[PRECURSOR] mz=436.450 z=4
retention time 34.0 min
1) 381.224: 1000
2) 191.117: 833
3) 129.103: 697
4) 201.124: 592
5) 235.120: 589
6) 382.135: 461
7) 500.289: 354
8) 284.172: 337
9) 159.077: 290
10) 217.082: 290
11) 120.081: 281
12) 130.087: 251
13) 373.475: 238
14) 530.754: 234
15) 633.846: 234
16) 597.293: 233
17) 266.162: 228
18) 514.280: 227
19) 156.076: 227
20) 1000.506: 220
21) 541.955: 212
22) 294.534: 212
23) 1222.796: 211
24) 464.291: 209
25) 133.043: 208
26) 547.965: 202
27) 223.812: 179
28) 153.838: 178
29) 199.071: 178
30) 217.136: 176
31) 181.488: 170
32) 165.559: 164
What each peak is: [(284.172, "y2 +HK"), (381.224, "y3 +P"), (191.117, "y3^2"), (597.293, "y5 +TD"), (382.135, "b3 +DEH"), (129.103, "y1-18"), (130.087, "y1-17"), (266.162, "y2-18"), (217.082, "a2"), (120.081, "immonium F")]
Match: DEHFSKMAAETDPHK - probable
PTMs: none
Specificity: one end was not made by the enzyme

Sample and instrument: Proteolytic enzyme: Asp-N. Acquisition details: instrument Orbitrap Exploris 480, fragmentation HCD.